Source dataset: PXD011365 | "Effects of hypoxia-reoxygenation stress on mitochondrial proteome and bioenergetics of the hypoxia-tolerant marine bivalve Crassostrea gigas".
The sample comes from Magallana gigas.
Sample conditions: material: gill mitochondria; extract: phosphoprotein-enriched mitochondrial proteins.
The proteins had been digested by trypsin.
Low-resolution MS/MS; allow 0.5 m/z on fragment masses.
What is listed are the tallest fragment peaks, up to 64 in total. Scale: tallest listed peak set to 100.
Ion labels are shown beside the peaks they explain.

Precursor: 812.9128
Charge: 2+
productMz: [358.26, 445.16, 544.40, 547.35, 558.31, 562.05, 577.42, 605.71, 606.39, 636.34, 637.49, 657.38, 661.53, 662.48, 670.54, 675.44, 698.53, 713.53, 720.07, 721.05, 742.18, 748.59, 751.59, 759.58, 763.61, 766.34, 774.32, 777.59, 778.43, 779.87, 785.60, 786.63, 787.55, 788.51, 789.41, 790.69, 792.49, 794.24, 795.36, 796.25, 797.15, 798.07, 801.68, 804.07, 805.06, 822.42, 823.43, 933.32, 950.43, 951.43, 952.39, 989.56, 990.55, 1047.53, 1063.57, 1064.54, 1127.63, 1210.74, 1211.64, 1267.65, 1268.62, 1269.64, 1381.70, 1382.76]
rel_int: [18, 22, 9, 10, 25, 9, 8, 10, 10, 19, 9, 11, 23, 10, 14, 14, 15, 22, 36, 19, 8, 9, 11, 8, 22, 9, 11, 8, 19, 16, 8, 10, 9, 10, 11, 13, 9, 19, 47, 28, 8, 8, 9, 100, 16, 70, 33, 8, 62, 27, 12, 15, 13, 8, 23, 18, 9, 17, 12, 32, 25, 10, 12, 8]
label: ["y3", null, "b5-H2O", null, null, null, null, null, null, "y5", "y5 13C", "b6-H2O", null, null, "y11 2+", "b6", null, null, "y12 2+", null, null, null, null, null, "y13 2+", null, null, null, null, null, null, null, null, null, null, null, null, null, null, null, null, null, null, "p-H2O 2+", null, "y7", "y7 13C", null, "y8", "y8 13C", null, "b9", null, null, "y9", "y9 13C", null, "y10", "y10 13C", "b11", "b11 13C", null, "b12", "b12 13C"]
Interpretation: VSVEFIKGEYDNPK
ID confidence: 0.99
Other contenders: n/a
Calculated monoisotopic mass: 1623.8144 Da
Matched intensity: 53%
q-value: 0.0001
Measured neutral mass: 1623.811 Da